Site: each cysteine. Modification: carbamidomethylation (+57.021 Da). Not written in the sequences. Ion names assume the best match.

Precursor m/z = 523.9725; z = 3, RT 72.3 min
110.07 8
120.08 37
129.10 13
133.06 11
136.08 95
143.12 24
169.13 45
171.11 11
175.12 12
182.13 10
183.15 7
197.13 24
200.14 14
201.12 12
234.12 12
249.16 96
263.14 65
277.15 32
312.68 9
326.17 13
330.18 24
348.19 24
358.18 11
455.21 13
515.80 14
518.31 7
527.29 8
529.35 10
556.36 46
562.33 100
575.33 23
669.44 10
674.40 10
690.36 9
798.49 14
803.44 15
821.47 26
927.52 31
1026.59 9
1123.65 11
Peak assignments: {"immonium Y": 136.08, "internal AV-CO": 143.12, "internal VP-CO": 169.13, "internal AV": 171.11, "y1": 175.12, "internal VP": 197.13, "a2": 249.16, "b2": 277.15, "internal PVE": 326.17, "b3-H2O": 330.18, "b3": 348.19, "y5": 556.36, "y10++": 562.33, "y6": 669.44, "y7": 798.49, "y8": 927.52, "y9": 1026.59, "y10": 1123.65}
Candidate sequences:
* YIAVPVEELPGKVR, 0.99
Modifications: none
Molecular formula: C73H120N18O20
Calculated monoisotopic mass: 1568.8926 Da
Precursor mass error: +1.9 ppm
Intensity explained: 64%
Backbone bonds with an ion: 9 of 13
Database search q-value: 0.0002
Residues the ladder does not order: Y1-I2, P10-V13
Probably co-isolated: QVFVGPFVR, charge 2, m/z 524.80; its peaks: y4 518.31, y5 575.33, y6 674.40, y7 821.47

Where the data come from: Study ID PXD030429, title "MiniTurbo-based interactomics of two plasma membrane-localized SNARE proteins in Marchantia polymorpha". Derived from Marchantia polymorpha. The protease here was trypsin. MS instrument: Q Exactive | fragmentation: HCD.